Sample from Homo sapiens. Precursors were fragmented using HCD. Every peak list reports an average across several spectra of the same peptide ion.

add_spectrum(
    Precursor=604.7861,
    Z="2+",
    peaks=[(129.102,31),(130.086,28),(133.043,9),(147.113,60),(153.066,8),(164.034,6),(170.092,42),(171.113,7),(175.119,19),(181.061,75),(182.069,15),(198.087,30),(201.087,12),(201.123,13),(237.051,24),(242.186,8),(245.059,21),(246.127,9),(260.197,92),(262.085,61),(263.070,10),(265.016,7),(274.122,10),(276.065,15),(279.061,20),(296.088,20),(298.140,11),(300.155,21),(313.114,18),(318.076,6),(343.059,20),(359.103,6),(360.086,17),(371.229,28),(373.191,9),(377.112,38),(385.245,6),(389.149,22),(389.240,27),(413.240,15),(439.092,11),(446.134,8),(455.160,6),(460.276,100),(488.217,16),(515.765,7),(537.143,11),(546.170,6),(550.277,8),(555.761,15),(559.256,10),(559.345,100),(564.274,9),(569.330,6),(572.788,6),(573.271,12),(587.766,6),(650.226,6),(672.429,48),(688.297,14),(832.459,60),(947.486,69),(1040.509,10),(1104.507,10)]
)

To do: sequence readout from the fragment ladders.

Precursor m/z 604.7861, charge 2+, neutral mass 1207.558 Da.

The y ladder begins at 19.018 (water plus a proton) and is read from the C-terminus:
y1 147.113: +128.095 = K
y2 260.197: +113.084 = L/I
y3 389.240: +129.043 = E
y4 460.276: +71.036 = A
y5 559.345: +99.069 = V
y6 672.429: +113.084 = L/I
y(n) 832.459: +160.030 = a gap that could be C + G
y(n) 947.486: +115.027 = D
Going from the last y ion to the whole peptide (MH+): 261.08 = a gap that could be M(+15.99) + N

For the b series, read from the N-terminus and start from a proton (1.007):
b2 262.085: +261.078 = a gap that could be M(+15.99) + N
b3 377.112: +115.027 = D
b(n) 537.143: +160.031 = a gap that could be C + G
b(n) 650.226: +113.083 = L/I

Combined: [261.078]D[160.031]LVAELK. These steps give only the mass of each gap. Each L may be isoleucine.

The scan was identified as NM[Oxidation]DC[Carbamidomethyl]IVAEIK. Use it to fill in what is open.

NM[Oxidation] weighs 261.078, for the gap of 261.078.
C[Carbamidomethyl] weighs 160.031, for the gap of 160.031.
Peptide mass: 1207.558 Da (calculated).

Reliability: confident, 99%
Marked peaks: y1-H2O = 129.10, y1-NH3 = 130.09, imm. C(cam) = 133.04, y1 = 147.11, internal VA = 171.11, b2-CH4SO = 198.09, internal AE = 201.09, y2-H2O = 242.19, b2-NH3 = 245.06, internal C[Carbamidomethyl]I-CO = 246.13, y2 = 260.20, b2 = 262.09, internal M[Oxidation]D = 263.07, internal C[Carbamidomethyl]I = 274.12, internal DC[Carbamidomethyl] = 276.07, internal VAE = 300.16, b3-CH4SO = 313.11, b3-H2O = 359.10, b3-NH3 = 360.09, y3-H2O = 371.23, internal C[Carbamidomethyl]IV = 373.19, b3 = 377.11, internal DC[Carbamidomethyl]I = 389.15, y3 = 389.24, internal IVAE = 413.24, y4 = 460.28, internal DC[Carbamidomethyl]IV = 488.22, b4 = 537.14, y5 = 559.35, precursor-CH4SO 2+ = 572.79, b5 = 650.23, y6 = 672.43, y7 = 832.46, y8 = 947.49